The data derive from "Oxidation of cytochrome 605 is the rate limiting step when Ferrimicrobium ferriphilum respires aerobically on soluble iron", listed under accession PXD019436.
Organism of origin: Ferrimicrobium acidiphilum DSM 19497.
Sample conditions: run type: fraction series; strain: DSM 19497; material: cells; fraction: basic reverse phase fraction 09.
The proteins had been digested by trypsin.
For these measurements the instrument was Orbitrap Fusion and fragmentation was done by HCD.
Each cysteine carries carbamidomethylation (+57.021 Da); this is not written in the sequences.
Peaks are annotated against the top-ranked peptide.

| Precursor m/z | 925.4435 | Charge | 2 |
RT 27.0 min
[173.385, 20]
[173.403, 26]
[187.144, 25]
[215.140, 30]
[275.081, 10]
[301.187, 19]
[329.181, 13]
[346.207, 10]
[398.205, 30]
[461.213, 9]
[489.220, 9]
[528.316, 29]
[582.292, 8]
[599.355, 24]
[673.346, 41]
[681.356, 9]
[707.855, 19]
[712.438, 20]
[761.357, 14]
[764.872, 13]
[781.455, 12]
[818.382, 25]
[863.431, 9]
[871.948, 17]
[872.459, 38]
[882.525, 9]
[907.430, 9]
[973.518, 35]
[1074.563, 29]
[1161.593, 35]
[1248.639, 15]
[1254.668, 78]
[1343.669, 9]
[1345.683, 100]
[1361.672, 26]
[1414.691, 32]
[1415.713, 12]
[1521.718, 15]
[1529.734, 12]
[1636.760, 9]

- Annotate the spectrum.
    872.46 y9
  1161.59 y12
  973.52 y10
  215.14 b2
  1074.56 y11
  528.32 y6
  1361.67 y14
  187.14 a2
  818.38 y16^2
  599.36 y7
  712.44 y8
  301.19 y3
  1521.72 y15
  1248.64 y13
  761.36 y15^2
  329.18 b3
  275.08 internal NC
  1343.67 y14-H2O
  489.22 b4

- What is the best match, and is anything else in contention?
  1) TINCP(+15.99)SSTTCLAGGLGPK (prob. 0.90)

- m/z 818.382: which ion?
  Assignment for m/z 818.382: y16^2, i.e. the last 16 residues (NCPSSTTCLAGGLGPK), charge 2+.

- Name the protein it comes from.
  Ycf48-like protein (hcf1361, A0A0D8FWB3), residues 282 to 299.

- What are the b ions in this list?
  b2, b3 and b4.

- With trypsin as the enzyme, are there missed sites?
  None were missed.